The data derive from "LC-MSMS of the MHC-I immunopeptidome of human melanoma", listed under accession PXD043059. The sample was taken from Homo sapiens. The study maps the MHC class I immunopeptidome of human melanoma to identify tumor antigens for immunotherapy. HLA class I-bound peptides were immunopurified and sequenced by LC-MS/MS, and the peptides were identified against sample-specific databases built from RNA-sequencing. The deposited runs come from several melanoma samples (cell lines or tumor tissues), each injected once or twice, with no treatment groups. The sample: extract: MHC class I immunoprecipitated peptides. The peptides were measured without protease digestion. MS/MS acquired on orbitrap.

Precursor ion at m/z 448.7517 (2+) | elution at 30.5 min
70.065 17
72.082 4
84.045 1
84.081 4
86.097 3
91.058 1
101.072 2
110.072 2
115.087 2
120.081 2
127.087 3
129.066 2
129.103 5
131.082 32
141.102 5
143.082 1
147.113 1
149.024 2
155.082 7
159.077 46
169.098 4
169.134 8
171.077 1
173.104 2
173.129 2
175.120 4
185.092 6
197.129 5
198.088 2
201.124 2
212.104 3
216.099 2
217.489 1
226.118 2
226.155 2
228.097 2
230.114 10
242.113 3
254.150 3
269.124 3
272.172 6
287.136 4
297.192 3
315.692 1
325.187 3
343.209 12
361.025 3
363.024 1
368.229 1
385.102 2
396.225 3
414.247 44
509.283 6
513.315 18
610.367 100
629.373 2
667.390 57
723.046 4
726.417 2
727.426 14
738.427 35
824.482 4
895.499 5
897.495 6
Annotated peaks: 70.065: imm. P | 72.082: imm. V | 101.072: internal-AG-28 | 115.087: internal-AA-28 | 127.087: internal-GP-28 | 129.066: internal-AG | 131.082: a2 | 141.102: internal-AP-28 | 143.082: internal-AA | 155.082: internal-GP | 159.077: b2 | 169.098: internal-AP | 169.134: internal-PV-28 | 175.120: y1 | 197.129: internal-PV | 212.104: b3-18 | 226.118: internal-AGP | 230.114: b3 | 254.150: internal-GPV | 269.124: b4-18 | 272.172: y2 | 287.136: b4 | 325.187: internal-AGPV | 343.209: y3 | 414.247: y4 | 513.315: y5 | 610.367: y6 | 667.390: y7 | 738.427: y8
Best match: SAAGPVAAPR (99%)
Molecular formula: C38H65N13O12 | Error: +1.4 ppm | Matched intensity: 81% | Cleavages seen: 8 of 9 | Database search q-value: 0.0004 | Source protein: Lysosomal amino acid transporter 1 homolog (SLC66A1, Q6ZP29) | Taxon: Homo sapiens | Observed mass: 895.489 Da